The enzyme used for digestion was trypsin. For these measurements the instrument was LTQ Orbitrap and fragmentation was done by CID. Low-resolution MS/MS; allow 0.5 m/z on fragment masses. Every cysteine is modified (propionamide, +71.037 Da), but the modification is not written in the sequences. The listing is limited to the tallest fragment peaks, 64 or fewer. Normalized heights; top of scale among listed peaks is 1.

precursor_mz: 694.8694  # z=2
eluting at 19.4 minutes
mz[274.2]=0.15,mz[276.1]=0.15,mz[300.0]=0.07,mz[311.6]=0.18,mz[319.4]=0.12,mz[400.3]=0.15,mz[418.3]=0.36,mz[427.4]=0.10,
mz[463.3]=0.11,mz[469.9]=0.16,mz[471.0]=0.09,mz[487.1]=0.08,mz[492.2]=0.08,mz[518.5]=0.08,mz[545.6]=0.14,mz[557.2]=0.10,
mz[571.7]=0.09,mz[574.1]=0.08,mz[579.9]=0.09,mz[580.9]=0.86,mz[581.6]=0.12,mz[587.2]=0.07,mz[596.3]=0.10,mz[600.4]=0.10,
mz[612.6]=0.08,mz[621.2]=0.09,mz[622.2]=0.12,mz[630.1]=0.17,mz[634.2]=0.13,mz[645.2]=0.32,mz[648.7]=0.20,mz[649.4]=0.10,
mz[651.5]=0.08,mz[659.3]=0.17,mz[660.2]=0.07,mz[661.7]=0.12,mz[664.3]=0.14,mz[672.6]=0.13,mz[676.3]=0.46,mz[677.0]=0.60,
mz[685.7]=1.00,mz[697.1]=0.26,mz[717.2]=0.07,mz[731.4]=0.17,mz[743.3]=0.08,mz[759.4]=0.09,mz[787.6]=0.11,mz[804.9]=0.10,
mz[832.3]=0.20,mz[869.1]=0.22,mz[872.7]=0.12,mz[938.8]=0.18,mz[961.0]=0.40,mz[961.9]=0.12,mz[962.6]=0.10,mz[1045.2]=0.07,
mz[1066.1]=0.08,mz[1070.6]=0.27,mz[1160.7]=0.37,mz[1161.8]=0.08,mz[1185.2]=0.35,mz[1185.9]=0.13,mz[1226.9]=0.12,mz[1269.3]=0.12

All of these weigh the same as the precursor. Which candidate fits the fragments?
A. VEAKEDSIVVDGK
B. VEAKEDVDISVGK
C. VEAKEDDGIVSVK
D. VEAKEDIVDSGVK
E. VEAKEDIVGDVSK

Choice A, VEAKEDSIVVDGK.

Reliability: 99%
Assignments: 300.0 b_3; 418.3 y_4; 557.2 b_5; 580.9 y_11 2+; 630.1 y_6; 645.2 y_12 2+; 685.7 precursor-H2O 2+; 717.2 y_7; 759.4 b_7; 832.3 y_8; 961.0 y_9; 961.9 y_9 isotope; 1070.6 b_10; 1160.7 y_11; 1161.8 y_11 isotope